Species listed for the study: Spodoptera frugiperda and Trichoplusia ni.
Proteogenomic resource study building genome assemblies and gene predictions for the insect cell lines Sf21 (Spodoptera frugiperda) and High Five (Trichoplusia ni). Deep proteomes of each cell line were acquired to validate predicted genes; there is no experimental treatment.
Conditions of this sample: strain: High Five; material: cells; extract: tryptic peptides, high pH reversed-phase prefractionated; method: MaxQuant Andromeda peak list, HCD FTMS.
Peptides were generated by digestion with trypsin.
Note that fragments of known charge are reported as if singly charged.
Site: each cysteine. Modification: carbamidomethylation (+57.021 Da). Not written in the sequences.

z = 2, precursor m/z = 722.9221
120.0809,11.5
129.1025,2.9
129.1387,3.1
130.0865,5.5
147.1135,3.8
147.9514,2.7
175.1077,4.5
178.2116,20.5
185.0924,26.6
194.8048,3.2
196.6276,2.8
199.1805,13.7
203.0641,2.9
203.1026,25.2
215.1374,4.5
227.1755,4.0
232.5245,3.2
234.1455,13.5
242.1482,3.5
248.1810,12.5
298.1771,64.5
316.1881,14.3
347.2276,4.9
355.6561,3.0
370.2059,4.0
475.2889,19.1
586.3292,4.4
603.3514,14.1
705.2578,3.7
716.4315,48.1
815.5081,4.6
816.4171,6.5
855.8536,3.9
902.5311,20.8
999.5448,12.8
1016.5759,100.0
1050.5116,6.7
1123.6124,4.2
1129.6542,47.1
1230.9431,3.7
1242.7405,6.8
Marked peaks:
129.1025: y1-H2O
130.0865: y1-NH3
147.1135: y1
175.1077: a2
185.0924: b2-H2O
199.1805: int(LI-CO)
203.1026: b2
215.1374: int(TL)
227.1755: int(LI)
234.1455: y2
242.1482: int(LQ)
298.1771: b3-H2O
316.1881: b3
347.2276: y3
475.2889: y4
586.3292: y5-NH3
603.3514: y5
716.4315: y6
815.5081: y7
902.5311: y8
999.5448: y9-NH3
1016.5759: y9
1129.6542: y10
1242.7405: y11
Top hit: TTLINSVLQQISK
P(correct): 0.99
Formula: C63H113N17O21
Precursor mass error: -0.0 ppm
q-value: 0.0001
Taxon: Trichoplusia ni
Observed mass: 1443.830 Da
Stretches of unproven order: none